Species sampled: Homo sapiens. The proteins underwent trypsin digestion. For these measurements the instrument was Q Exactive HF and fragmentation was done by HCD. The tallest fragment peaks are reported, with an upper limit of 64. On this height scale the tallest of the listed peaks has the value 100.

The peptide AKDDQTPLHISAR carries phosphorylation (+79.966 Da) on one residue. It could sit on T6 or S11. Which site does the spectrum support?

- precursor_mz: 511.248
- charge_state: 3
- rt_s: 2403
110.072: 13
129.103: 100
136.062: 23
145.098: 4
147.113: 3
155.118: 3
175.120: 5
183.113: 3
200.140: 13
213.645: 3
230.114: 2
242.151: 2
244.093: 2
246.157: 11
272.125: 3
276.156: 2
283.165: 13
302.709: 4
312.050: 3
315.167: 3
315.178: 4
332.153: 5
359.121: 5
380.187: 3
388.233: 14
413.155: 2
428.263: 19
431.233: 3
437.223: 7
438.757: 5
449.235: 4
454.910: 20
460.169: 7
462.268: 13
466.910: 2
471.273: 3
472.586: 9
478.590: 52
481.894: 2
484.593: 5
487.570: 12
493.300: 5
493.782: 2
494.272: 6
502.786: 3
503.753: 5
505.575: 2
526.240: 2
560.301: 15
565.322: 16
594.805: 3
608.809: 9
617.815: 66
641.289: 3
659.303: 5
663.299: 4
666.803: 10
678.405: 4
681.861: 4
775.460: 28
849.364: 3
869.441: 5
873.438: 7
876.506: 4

S11 accounts for y7++ at 437.223, b6 at 659.303 and y7 at 873.438, which T6 cannot do. site: S11 | peptide: AKDDQTPLHIS[Phospho]AR.

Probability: 99%
Ion assignments: 110.072 H immonium | 175.120 y1 | 183.113 b2-NH3 | 200.140 b2 | 230.114 internal QT | 244.093 internal DQ | 246.157 y2 | 283.165 y5-H3PO4++ | 315.167 b3 | 315.178 y3-H3PO4 | 332.153 y5++ | 359.121 internal DDQ | 388.233 y7-H3PO4++ | 413.155 y3 | 428.263 y4-H3PO4 | 437.223 y7++ | 438.757 y8-H3PO4++ | 460.169 internal DDQT | 478.590 prec-H3PO4+++ | 487.570 y12+++ | 502.786 y9-H3PO4++ | 503.753 b9++ | 505.575 prec-NH3+++ | 526.240 y4 | 560.301 b10++ | 565.322 y5-H3PO4 | 594.805 b11-H3PO4++ | 617.815 y11-H3PO4++ | 641.289 b6-H2O | 659.303 b6 | 663.299 y5 | 666.803 y11++ | 678.405 y6-H3PO4 | 681.861 y12-H3PO4++ | 775.460 y7-H3PO4 | 869.441 b8 | 873.438 y7 | 876.506 y8-H3PO4